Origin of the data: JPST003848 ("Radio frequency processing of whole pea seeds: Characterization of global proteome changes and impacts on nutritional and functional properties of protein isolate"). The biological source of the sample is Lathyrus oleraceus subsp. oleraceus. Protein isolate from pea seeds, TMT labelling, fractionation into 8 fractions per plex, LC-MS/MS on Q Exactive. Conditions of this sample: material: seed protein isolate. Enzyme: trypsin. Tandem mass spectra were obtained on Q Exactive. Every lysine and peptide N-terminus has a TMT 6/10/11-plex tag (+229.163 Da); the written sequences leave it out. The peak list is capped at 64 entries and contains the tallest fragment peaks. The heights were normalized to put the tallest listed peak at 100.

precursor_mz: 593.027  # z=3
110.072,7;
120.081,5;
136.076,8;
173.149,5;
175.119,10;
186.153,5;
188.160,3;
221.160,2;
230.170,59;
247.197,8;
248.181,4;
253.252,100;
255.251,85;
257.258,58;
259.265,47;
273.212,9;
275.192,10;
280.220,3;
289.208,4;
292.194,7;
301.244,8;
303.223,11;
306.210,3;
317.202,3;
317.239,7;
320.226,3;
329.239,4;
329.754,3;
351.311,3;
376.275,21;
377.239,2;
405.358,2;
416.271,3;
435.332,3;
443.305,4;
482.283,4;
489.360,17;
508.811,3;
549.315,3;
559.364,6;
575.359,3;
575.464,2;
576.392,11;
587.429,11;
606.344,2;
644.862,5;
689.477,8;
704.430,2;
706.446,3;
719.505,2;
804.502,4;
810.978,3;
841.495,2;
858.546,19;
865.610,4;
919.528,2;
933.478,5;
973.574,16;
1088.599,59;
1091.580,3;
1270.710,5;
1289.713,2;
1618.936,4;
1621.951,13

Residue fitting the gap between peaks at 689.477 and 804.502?
That is a gap of 115.025, so it matches aspartate (D) (residue mass 115.027).

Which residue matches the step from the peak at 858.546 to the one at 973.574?
The observed gap, 115.028, agrees with the residue mass of aspartate (D), 115.027.

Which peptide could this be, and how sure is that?
KVGDDDLSLK (0.99)

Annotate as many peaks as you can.
230.17 -> intact tag | 376.28 -> y1 | 489.36 -> y2 | 559.36 -> y3-NH3 | 576.39 -> y3 | 587.43 -> b1 | 644.86 -> b8^2 | 689.48 -> y4 | 804.50 -> y5 | 858.55 -> b4 | 919.53 -> y6 | 973.57 -> b5 | 1088.60 -> b6 | 1091.58 -> y8 | 1270.71 -> b8-H2O